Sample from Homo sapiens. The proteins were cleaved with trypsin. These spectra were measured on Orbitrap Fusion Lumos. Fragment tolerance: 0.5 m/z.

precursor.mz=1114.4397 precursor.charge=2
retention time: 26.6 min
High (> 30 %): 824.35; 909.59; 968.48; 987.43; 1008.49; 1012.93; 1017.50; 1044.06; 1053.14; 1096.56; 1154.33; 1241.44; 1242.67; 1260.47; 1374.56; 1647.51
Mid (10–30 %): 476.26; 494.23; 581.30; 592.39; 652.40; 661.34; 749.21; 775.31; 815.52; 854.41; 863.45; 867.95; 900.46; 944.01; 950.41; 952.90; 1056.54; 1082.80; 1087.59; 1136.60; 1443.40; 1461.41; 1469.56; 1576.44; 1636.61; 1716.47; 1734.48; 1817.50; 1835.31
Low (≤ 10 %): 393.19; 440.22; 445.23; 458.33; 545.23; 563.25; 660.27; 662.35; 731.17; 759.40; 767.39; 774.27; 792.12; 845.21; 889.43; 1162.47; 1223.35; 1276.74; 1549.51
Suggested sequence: [TMT6plex]-SGAM[Oxidation]S[Phospho]PMSWNSDASTSEAS (confidence 99%)
Modified residues: a TMT 6/10/11-plex tag on the N-terminus, oxidation on M4 and phosphorylation on S5; Molecular formula: C83[13C]4H136N22[15N]O39PS2; Monoisotopic mass: 2226.8649 Da; Error: -0.0 ppm; Intensity explained: 52%; Bond coverage: 12 of 18; From protein: FAS-associated death domain protein (FADD, Q13158); Residues: 190-208; Species: Homo sapiens; Precursor neutral mass: 2226.865 Da; Residues whose order the peaks leave open: S1-A3, P6-M7, S16-S19
Assignments: 968.48 -> y10 | 1647.51 -> b13 | 987.43 -> b7 | 1374.56 -> b10 | 1260.47 -> b9 | 1154.33 -> y11 | 1241.44 -> y12 | 1056.54 -> b8-H2O | 661.34 -> b5-H3PO4 | 1576.44 -> b12 | 581.30 -> y6 | 1734.48 -> b14 | 1461.41 -> b11 | 854.41 -> y9 | 950.41 -> y10-H2O | 1817.50 -> b15-H2O | 592.39 -> b4 | 749.21 -> y8-H2O | 1716.47 -> b14-H2O | 652.40 -> y7 | 494.23 -> y5 | 1636.61 -> y15 or b14-H3PO4 | 1469.56 -> y14 | 1443.40 -> b11-H2O | 759.40 -> b5 | 889.43 -> b7-H3PO4 | 662.35 -> b5-H3PO4 isotope | 563.25 -> y6-H2O | 445.23 -> b3 | 1549.51 -> b13-H3PO4 | 767.39 -> y8 | 1162.47 -> b9-H3PO4 | 731.17 -> a5 | 1276.74 -> b10-H3PO4 | 393.19 -> y4 | 1223.35 -> y12-H2O